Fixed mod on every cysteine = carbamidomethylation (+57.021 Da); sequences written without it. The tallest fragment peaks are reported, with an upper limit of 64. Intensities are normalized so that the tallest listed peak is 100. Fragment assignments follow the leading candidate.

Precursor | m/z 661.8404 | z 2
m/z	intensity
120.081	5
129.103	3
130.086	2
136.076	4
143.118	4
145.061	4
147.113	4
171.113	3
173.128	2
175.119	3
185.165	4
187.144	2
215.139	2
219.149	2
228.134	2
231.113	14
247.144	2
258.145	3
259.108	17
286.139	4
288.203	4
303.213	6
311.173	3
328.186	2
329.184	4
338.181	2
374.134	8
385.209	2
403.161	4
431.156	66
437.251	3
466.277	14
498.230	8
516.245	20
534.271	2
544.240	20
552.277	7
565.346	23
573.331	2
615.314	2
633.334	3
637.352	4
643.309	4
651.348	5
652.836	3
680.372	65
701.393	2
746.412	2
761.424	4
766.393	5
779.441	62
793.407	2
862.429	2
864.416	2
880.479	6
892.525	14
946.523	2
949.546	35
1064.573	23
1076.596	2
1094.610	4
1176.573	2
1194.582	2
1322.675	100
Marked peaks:
  147.113 y1 +K
  303.213 y2 +R
  466.277 y3 +Y
  565.346 y4 +V
  680.372 y5 +D
  779.441 y6 +V
  892.525 y7 +L
  949.546 y8 +G
  1064.573 y9 +D
  259.108 b2 +(pyro)-QF
  374.134 b3 +D
  431.156 b4 +G
  544.240 b5 +L
  643.309 b6 +V
  1176.573 b10
  129.103 y1-H2O
  130.086 y1-NH3
  761.424 y6-H2O
  231.113 a2
  403.161 a4
  516.245 a5
  615.314 a6
  652.836 prec-H2O++
  1322.675 prec
  143.118 internal GL-CO
  171.113 internal GL
  286.139 internal DGL
  328.186 internal LVD
  385.209 internal DGLV
  120.081 immonium F
  136.076 immonium Y
Putative peptide: (pyro)-QFDGLVDVYRK
Est. probability: 99%
Mods: cyclisation to pyroglutamate on the N-terminus
Theoretical neutral mass: 1321.6667 Da
Bonds covered: 9 of 10
Protein: ADP,ATP carrier protein 1, mitochondrial (AAC1, P31167)
Location: 228-238
Observed mass: 1321.666 Da
Residues whose order the peaks leave open: Q1-F2

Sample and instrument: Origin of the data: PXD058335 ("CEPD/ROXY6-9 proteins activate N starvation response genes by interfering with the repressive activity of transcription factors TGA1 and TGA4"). Sample origin: Arabidopsis thaliana. Recorded for this sample: strain: Col-0; material: root; treatment: biotin 150 µM, 1 h; extract: streptavidin pull-down of biotinylated proteins. Protease for the digest: trypsin. Instrument of acquisition: Q Exactive HF. Fragment peaks have been charge-reduced to 1+ wherever their charge could be determined.